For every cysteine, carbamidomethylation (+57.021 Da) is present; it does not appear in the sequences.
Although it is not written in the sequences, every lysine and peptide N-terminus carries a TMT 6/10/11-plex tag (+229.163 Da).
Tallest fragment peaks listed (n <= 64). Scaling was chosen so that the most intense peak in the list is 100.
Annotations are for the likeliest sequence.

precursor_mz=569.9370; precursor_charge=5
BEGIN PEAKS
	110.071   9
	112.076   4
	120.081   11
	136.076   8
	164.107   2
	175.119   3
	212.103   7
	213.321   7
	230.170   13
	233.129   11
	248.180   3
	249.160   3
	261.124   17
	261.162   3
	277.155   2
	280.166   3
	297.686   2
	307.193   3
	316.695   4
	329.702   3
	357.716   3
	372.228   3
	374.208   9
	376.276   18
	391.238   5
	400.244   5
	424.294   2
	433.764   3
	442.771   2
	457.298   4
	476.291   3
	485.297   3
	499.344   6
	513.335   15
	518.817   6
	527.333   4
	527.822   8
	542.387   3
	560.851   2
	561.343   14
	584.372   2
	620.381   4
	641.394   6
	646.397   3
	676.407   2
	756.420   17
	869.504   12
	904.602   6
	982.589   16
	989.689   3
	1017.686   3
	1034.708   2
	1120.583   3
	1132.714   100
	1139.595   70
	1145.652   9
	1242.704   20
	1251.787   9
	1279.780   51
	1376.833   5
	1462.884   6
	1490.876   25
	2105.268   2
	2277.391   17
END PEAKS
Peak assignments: 110.071 -> Imm-H, 120.081 -> Imm-F, 136.076 -> Imm-Y, 212.103 -> internal PN, 230.170 -> cleaved tag, 233.129 -> internal PY-CO, 249.160 -> internal YL-CO, 261.124 -> internal PY, 277.155 -> internal YL, 374.208 -> internal LPY, 376.276 -> y1, 424.294 -> b3^2+, 513.335 -> y2, 584.372 -> y3, 641.394 -> y4, 756.420 -> y5, 869.504 -> y6, 904.602 -> b4, 982.589 -> y7, 989.689 -> a5, 1017.686 -> b5, 1132.714 -> b6, 1145.652 -> y8, 1242.704 -> y9, 1251.787 -> a7, 1279.780 -> b7, 1376.833 -> b8, 1462.884 -> a9, 1490.876 -> b9
Sequence: FKLGLDFPNLPYLIDGAHK [near certain]
Modified residues: only the fixed ones
Elemental formula: C128[13C]12H216N27[15N]3O32
Error: -0.9 ppm
Bond coverage: 16 of 18
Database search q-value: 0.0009
Measured neutral mass: 2844.649 Da

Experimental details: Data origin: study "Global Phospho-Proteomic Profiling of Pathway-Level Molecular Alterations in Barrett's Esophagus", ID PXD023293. Sample origin: Homo sapiens. The proteins underwent trypsin digestion. The instrument in this experiment was Q Exactive HF-X. Charge deconvolution was applied to those fragments whose charge was readable.